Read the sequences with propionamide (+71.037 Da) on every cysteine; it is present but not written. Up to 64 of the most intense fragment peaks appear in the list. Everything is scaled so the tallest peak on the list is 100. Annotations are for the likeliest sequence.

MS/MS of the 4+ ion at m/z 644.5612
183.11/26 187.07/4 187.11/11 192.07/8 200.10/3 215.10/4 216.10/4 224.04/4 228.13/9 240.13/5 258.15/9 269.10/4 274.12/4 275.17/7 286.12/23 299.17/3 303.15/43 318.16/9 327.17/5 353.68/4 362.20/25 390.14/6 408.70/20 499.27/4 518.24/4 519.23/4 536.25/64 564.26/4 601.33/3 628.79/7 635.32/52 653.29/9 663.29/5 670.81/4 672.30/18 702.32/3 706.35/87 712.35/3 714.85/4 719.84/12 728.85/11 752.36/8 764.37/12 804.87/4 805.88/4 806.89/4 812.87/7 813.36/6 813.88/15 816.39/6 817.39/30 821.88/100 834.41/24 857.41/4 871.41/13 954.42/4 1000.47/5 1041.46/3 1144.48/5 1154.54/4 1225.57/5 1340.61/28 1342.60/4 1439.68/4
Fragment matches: 275.17 y2+ +QK | 362.20 y3+ +S | 536.25 y4+ +C | 635.32 y5+ +V | 318.16 y5++ | 706.35 y6+ +A | 353.68 y6++ | 834.41 y7+ +Q | 303.15 b2+ +CK | 499.27 b4+ +PV | 564.26 b9++ | 628.79 b10++ +E | 672.30 b11++ +S | 728.85 b12++ +L | 764.37 b13++ +A | 821.88 b14++ +D | 871.41 b15++ +V | 258.15 y2-NH3+ | 518.24 y4-H2O+ | 519.23 y4-NH3+ | 817.39 y7-NH3+ | 408.70 y7-H2O++ | 286.12 b2-NH3+ | 663.29 b11-H2O++ | 719.84 b12-H2O++ | 812.87 b14-H2O++ | 813.36 b14-NH3++ | 187.07 AD internal | 187.11 DV-CO internal | 200.10 QA internal | 215.10 DV internal | 216.10 NT internal | 228.13 VQ internal | 274.12 VC internal | 299.17 VQA internal | 390.14 CSQ internal
Putative IDs:
* CKPVNTFEHESLADVQAVCSQK (confidence 75%)
Neutral mass: 2574.216 Da

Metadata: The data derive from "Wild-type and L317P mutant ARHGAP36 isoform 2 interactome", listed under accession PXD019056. The sample is from Mus musculus. Sample details: strain: NIH-3T3; material: fibroblast cells; treatment: retroviral transduction of ARHGAP36-LAP; time: 24 hours after transduction; medium: DMEM with 10% calf serum; extract: LAP tandem affinity purification (anti-GFP and S-protein beads), on-bead digest. Proteolysis was carried out with trypsin.